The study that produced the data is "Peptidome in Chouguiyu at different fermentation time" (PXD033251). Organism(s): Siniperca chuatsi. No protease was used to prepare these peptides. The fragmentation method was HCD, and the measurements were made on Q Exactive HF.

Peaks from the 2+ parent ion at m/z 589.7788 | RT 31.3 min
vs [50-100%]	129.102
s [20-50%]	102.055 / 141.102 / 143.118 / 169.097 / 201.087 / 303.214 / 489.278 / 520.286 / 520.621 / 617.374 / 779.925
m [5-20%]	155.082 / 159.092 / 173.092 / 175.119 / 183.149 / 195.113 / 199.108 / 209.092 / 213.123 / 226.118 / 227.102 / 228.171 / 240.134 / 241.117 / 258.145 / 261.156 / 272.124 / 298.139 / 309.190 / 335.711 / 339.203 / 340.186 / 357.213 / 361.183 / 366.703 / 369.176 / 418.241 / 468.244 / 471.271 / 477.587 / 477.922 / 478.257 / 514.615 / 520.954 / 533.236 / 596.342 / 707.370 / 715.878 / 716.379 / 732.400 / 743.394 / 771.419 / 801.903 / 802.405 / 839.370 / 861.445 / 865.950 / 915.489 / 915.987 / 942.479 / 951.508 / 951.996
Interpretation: IPEGQFMDNK (probable)
Precursor mass error: -0.6 ppm
Cleavages seen: 3 of 9
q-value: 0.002
Order not fixed by the main ion series: P2-E3, G4-D8, N9-K10
Peak identities:
y2 +NK	261.156
y7	839.370
y9^2 +PE	533.236
b3 +IPE	340.186
y1-H2O	129.102
a2	183.149
immonium E	102.055